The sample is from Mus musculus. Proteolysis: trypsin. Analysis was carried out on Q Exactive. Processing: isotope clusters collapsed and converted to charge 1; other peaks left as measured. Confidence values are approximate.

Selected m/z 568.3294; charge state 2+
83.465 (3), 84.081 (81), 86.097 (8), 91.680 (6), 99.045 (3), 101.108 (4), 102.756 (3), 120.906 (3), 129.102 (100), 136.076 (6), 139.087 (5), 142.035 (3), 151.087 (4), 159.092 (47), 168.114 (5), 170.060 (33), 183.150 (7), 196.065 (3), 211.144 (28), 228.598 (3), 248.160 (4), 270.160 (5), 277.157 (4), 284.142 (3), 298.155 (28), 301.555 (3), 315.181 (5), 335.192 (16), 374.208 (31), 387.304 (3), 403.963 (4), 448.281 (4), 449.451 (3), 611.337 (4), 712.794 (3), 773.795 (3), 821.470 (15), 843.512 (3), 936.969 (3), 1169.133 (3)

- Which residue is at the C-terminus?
  Lysine (K).

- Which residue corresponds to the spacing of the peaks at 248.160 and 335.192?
  The interval measures 87.032 and matches serine (S), residue mass 87.032.

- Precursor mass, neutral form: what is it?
  The neutral mass is 1134.644 Da, from (m/z − 1.00728) × 2.

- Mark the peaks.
  immonium K-NH3	84.081
immonium L/I	86.097
a1	101.108
y1-H2O	129.102
immonium Y	136.076
immonium W	159.092
y2	248.160
b2-NH3	298.155
b2	315.181
y3	335.192
internal PLY	374.208
y4	448.281
y5	611.337
y7	821.470

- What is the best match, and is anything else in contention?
  1. KWPLYLSTK (confident, 99%)

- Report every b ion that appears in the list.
  b2.

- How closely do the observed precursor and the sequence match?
  Computed m/z 568.3291, giving +0.5 ppm error.

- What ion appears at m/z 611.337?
  The signal at m/z 611.337 is annotated y5: the last 5 residues (YLSTK), charge 1+.

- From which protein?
  Isocitrate dehydrogenase [NADP], mitochondrial (Idh2, P54071), residues 243 to 251.